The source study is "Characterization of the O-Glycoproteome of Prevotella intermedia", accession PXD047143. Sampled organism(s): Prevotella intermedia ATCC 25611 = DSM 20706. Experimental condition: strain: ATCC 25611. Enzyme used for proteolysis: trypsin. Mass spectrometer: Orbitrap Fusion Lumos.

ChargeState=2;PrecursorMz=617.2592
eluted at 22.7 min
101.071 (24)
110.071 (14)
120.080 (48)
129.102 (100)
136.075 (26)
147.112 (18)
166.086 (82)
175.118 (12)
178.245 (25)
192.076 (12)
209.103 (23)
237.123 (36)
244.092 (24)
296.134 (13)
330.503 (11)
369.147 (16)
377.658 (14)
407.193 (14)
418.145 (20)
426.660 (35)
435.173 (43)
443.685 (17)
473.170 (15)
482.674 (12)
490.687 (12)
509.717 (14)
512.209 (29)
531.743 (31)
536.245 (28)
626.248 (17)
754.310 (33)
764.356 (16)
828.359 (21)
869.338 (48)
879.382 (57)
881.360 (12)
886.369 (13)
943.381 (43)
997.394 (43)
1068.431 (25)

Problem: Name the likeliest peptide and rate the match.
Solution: AHSTDNQDQAF, 0.99

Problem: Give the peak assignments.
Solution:
166.086 y1
120.080 imm(F)
869.338 b8
435.173 b8^2+
997.394 b9
237.123 y2
426.660 b8-NH3^2+
754.310 b7
512.209 b5
1068.431 b10
101.071 imm(Q)
244.092 int(QD)
209.103 b2
626.248 b6
369.147 b7-NH3^2+
377.658 b7^2+
110.071 imm(H)
296.134 b3
490.687 b9-NH3^2+